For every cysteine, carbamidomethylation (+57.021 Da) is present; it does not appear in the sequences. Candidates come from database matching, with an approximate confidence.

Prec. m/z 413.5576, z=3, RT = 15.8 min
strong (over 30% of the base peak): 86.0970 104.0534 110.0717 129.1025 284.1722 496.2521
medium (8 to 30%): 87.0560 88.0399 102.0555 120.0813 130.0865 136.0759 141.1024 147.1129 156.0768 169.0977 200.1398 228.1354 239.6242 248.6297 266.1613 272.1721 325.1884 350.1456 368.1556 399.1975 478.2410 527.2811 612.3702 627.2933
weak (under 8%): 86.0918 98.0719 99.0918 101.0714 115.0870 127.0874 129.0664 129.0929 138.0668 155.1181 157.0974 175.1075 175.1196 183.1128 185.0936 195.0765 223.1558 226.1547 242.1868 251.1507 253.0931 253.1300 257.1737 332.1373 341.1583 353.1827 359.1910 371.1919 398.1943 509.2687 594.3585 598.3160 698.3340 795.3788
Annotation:
y1-H2O	129.1025
imm. L/I	86.0970
imm. M	104.0534
y4	496.2521
imm. H	110.0717
y2	284.1722
y1	147.1129
y2-H2O	266.1613
internal PDH	350.1456
y4-H2O	478.2410
y1-NH3	130.0865
b6	612.3702
y4-H2O^2+	239.6242
y5	627.2933
y4^2+	248.6297
y3	399.1975
internal PA	169.0977
imm. D	88.0399
internal PA-CO	141.1024
internal DH	253.0931
y7^2+	398.1943
y7	795.3788
internal TTPA	371.1919
b6-H2O	594.3585
y6-NH3^2+	341.1583
b2	242.1868
y6	698.3340
Leading candidate: IKTTPAMPDHK (firm, 99%)
PTMs: none | Molecular formula: C54H91N15O16S | Calculated monoisotopic mass: 1237.6489 Da | Precursor mass error: +1.7 ppm | Share of listed intensity explained: 69% | Protein: Acetate kinase (ackA, B0M9X0) | Order taken from the database: I1-K2

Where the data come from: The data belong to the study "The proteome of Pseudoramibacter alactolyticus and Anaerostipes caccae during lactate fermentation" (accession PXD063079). The study covers Anaerostipes caccae and Pseudoramibacter alactolyticus. Conditions of this sample: material: cells; time: mid-exponential phase. Proteins were digested with trypsin. MS instrument: Q Exactive | fragmentation: HCD.